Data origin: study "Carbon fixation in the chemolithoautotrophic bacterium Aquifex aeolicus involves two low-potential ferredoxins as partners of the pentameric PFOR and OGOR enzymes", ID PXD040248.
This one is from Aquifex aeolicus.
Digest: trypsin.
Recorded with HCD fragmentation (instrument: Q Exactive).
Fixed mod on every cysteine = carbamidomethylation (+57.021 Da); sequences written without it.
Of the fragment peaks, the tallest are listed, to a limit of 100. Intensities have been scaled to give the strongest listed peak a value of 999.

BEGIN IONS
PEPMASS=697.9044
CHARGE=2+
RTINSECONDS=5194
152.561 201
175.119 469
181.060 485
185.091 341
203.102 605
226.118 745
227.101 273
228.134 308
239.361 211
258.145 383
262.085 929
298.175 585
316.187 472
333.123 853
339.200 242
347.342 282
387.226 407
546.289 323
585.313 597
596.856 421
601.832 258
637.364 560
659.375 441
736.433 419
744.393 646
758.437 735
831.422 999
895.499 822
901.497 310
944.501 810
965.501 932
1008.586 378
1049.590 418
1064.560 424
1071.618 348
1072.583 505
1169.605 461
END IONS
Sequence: TTLALHVIAEAQK (prob. 0.99)
Modifications: none | Theoretical neutral mass: 1393.7929 Da | Error: +1.0 ppm | Intensity explained: 39% | Bonds covered: 8 of 12 | From protein: Protein RecA (recA, O67905) | Position in protein: 75-87 | Species: Aquifex aeolicus | Measured neutral mass: 1393.794 Da
Annotation:
y5: 546.289
y6: 659.375
y7: 758.437
y8: 895.499
y9: 1008.586
y11 2+: 596.856
b2: 203.102
b3: 316.187
b4: 387.226
b6: 637.364
b7: 736.433
b10: 1049.590
y2-NH3: 258.145
b2-H2O: 185.091
b3-H2O: 298.175